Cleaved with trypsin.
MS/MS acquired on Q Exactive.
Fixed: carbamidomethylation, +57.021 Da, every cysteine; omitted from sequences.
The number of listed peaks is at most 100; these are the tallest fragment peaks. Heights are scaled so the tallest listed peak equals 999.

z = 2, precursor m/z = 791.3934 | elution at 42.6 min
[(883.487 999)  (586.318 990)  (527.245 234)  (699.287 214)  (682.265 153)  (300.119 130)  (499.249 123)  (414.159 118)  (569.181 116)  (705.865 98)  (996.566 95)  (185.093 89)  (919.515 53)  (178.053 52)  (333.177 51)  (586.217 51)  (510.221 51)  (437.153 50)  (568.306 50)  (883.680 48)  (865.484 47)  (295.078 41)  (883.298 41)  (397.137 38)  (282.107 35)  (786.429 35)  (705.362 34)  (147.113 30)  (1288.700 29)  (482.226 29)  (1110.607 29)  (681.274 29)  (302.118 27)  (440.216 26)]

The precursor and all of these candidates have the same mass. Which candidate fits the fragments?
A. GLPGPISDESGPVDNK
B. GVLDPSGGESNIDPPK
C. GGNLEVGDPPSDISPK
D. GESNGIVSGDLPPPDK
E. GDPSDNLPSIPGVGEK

Result: E, GDPSDNLPSIPGVGEK. Matching b and y ions: 1 for A, 1 for B, 1 for C, 1 for D and 10 for E.

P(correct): 0.99
Interpreted peaks:
y9: 883.49
y6: 586.32
int. PSDNL: 527.25
b7: 699.29
b7-NH3: 682.27
int. DPS: 300.12
int. PSDN: 414.16
b6-NH3: 569.18
y10: 996.57
int. PS: 185.09
y3: 333.18
b6: 586.22
y6-H2O: 568.31
y9-H2O: 865.48
int. DPS-H2O: 282.11
y8: 786.43
y14(2+): 705.36
y1: 147.11
y11: 1110.61
b7-H2O: 681.27